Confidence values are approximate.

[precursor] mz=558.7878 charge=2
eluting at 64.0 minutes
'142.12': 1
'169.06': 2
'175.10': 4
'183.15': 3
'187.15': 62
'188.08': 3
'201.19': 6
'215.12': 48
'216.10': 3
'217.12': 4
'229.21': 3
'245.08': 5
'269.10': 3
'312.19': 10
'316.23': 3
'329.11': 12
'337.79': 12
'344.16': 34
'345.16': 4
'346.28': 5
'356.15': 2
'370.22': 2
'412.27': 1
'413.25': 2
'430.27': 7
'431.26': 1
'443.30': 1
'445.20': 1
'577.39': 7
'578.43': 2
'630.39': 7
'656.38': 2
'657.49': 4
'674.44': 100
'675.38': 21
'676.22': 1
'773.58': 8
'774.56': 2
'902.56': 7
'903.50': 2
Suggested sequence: DVEVPFTPGR
Certainty: secure
PTMs: none
Molecular formula: C50H77N13O16
Precursor mass error: -0.1 ppm
Cleavages seen: 7 of 9
Precursor neutral mass: 1115.561 Da
Order taken from the database: D1-V2, P8-G9
Fragment ions: 175.10 = y1+, 329.11 = y3+, 430.27 = y4+, 577.39 = y5+, 674.44 = y6+, 337.79 = y6++, 773.58 = y7+, 902.56 = y8+, 215.12 = b2+, 344.16 = b3+, 312.19 = y3-NH3+, 413.25 = y4-NH3+, 656.38 = y6-H2O+, 657.49 = y6-NH3+, 187.15 = a2+, 316.23 = a3+, 431.26 = y4+ isotope, 578.43 = y5+ isotope, 675.38 = y6+ isotope, 774.56 = y7+ isotope, 903.50 = y8+ isotope

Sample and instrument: Sample source (organism): Fusarium oxysporum f. sp. lycopersici 4287. Apoplastic fluid or culture filtrate concentrated on 3 kDa cutoff Amicon columns, separated by SDS-PAGE, gel pieces excised and in-gel trypsin digested; LC-MS/MS on LTQ Orbitrap Elite. Recorded for this sample: strain: 4287; extract: secreted proteins, 3 kDa cutoff concentrate, in-gel trypsin digest. The peptides result from digestion with trypsin. For these measurements the instrument was LTQ Orbitrap Elite. Fragment masses are of low resolution, good to about 0.5 m/z.